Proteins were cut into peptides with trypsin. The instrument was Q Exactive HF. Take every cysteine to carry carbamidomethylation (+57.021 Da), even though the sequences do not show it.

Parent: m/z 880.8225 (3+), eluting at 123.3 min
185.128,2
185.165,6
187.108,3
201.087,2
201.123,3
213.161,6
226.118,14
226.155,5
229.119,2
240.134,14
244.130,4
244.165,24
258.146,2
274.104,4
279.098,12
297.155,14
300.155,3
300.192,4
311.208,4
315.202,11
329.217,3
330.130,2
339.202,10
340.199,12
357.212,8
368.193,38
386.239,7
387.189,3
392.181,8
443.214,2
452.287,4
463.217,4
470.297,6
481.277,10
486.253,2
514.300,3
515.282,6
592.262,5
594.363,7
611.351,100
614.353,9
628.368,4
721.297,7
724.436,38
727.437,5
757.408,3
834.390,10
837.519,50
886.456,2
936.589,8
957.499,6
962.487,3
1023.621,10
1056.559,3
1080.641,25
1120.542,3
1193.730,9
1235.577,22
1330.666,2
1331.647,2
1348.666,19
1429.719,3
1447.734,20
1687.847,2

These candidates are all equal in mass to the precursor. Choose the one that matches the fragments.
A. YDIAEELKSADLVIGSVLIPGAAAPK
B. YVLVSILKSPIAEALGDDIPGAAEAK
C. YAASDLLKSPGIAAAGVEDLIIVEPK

Candidate A, YDIAEELKSADLVIGSVLIPGAAAPK. Totals of matched b and y ions: 22 for A, 0 for B and 2 for C.

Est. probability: 0.99
Peaks accounted for: y2 (244.165), y3 (315.202), y4 (386.239), y6 (514.300), y7 (611.351), y8 (724.436), y9 (837.519), y10 (936.589), y11 (1023.621), y12 (1080.641), y13 (1193.730), b2 (279.098), b3 (392.181), b4 (463.217), b5 (592.262), b6 (721.297), b7 (834.390), b8 (962.487), b10 (1120.542), b11 (1235.577), b12 (1348.666), b13 (1447.734), y2-H2O (226.155), b12-H2O (1330.666), b12-NH3 (1331.647), b13-H2O (1429.719), b16-NH3 (1687.847), IA internal (185.128), LV-CO internal (185.165), SV internal (187.108), AE internal (201.087), DI-CO internal (201.123), LV internal (213.161), PGA internal (226.118), DI internal (229.119), AAP internal (240.134), GSV internal (244.130), IGS internal (258.146), SAD internal (274.104), PGAA internal (297.155), DIA internal (300.155), SVL internal (300.192), LKS-H2O internal (311.208), LKS internal (329.217), AEE internal (330.130), IPGA internal (339.202), VIGS internal (357.212), PGAAA internal (368.193), SADL internal (387.189), IAEE internal (443.214)